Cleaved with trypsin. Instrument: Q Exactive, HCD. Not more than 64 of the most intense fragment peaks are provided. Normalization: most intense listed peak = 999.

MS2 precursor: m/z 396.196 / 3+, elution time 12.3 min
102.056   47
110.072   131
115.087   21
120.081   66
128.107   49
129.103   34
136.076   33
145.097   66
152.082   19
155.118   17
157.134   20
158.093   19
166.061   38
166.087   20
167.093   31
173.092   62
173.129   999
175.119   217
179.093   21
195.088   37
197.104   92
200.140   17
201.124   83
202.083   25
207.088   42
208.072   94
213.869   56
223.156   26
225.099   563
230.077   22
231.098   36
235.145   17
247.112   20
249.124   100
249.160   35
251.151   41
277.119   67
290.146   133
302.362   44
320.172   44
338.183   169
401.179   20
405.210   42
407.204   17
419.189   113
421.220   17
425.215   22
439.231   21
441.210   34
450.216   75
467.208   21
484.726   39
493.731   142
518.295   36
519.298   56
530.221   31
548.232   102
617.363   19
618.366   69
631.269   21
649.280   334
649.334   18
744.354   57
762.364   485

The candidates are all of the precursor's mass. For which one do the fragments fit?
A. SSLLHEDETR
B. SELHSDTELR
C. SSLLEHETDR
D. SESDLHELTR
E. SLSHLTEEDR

Select E (SLSHLTEEDR). b and y ions that find a matching peak: 4 for A, 2 for B, 3 for C, 2 for D and 10 for E.

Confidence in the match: confident, 99%
Annotated peaks: y1 at 175.119 | y2 at 290.146 | y3 at 419.189 | y4 at 548.232 | y5 at 649.280 | y6 at 762.364 | y7++ at 450.216 | y8++ at 493.731 | b2 at 201.124 | b4 at 425.215 | y1-NH3 at 158.093 | y3-H2O at 401.179 | y4-H2O at 530.221 | y5-H2O at 631.269 | y6-H2O at 744.354 | y7-H2O++ at 441.210 | y8-H2O++ at 484.726 | b4-H2O at 407.204 | a2 at 173.129 | internal SH-CO at 197.104 | internal SH-H2O at 207.088 | internal HL-CO at 223.156 | internal SH at 225.099 | internal TE at 231.098 | internal HL at 251.151 | internal LSH-H2O at 320.172 | internal LSH at 338.183 | internal SHLT at 439.231 | E immonium at 102.056 | H immonium at 110.072